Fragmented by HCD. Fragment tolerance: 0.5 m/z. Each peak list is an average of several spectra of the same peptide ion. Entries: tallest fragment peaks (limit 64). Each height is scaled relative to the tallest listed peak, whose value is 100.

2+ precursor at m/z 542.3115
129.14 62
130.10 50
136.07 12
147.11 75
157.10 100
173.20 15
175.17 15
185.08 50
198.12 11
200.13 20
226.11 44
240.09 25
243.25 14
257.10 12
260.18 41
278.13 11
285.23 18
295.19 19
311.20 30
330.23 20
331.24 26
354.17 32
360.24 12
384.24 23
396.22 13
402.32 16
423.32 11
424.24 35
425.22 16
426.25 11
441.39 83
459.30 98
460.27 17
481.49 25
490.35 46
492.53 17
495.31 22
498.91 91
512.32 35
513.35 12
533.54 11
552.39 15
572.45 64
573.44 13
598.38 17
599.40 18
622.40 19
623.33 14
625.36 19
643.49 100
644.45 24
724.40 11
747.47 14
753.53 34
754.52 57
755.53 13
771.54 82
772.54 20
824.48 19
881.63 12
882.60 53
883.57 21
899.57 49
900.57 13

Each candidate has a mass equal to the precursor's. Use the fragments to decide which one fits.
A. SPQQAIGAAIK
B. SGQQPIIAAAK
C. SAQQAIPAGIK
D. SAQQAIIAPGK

Choice A, SPQQAIGAAIK.

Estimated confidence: firm
Matched peaks:
y1-18	129.14
y1	147.11
a2	157.10
b2	185.08
y2-17	243.25
y2	260.18
a3	285.23
b3-18	295.19
y3	331.24
y4-18	384.24
y4	402.32
b4-18	423.32
b4-17	424.24
b4	441.39
y5	459.30
y5 isotope	460.27
b5-17	495.31
y10^2+	498.91
b5	512.32
b5 isotope	513.35
p-18^2+	533.54
y6	572.45
y6 isotope	573.44
b6	625.36
y7	643.49
y7 isotope	644.45
b8	753.53
y8	771.54
y8 isotope	772.54
b9	824.48
y9	899.57
y9 isotope	900.57